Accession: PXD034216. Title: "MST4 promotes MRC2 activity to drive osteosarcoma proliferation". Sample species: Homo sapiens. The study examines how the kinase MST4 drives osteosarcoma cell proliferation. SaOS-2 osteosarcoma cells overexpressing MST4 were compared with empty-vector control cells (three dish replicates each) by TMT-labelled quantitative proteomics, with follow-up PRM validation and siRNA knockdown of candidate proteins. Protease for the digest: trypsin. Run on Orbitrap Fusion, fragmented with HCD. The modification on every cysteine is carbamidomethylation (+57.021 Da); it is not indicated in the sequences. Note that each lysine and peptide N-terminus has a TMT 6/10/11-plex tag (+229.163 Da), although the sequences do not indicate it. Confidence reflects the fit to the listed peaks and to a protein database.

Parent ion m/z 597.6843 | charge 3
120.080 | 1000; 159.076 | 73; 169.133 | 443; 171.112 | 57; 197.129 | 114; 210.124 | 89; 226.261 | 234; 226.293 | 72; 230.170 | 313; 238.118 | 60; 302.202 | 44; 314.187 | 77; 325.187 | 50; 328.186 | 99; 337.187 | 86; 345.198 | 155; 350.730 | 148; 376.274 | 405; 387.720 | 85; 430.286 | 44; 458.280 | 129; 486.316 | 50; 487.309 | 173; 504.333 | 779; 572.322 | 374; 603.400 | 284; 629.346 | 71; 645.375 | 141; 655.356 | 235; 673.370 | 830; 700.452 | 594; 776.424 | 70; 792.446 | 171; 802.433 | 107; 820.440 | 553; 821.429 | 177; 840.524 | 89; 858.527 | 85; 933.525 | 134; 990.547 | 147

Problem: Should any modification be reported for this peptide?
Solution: No, nothing to report.

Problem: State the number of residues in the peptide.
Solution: 12 residues in total.

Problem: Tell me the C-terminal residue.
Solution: Lysine, i.e. K.

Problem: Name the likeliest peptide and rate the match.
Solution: DINTFLGTPVQK
Probability: 99%

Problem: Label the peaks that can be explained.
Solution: 120.080 is Imm-F, 159.076 is internal GT, 169.133 is internal PV-CO, 171.112 is internal LG, 197.129 is internal PV, 230.170 is cleaved tag, 302.202 is y3++, 325.187 is internal PVQ, 345.198 is b1, 350.730 is y4++, 376.274 is y1, 430.286 is a2, 458.280 is b2, 487.309 is y2-NH3, 504.333 is y2, 572.322 is b3, 603.400 is y3, 645.375 is a4, 655.356 is b4-H2O, 673.370 is b4, 700.452 is y4, 792.446 is a5, 802.433 is b5-H2O, 820.440 is b5, 858.527 is y6, 933.525 is b6, 990.547 is b7

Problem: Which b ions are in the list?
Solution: b1, b2, b3, b4, b5, b6 and b7.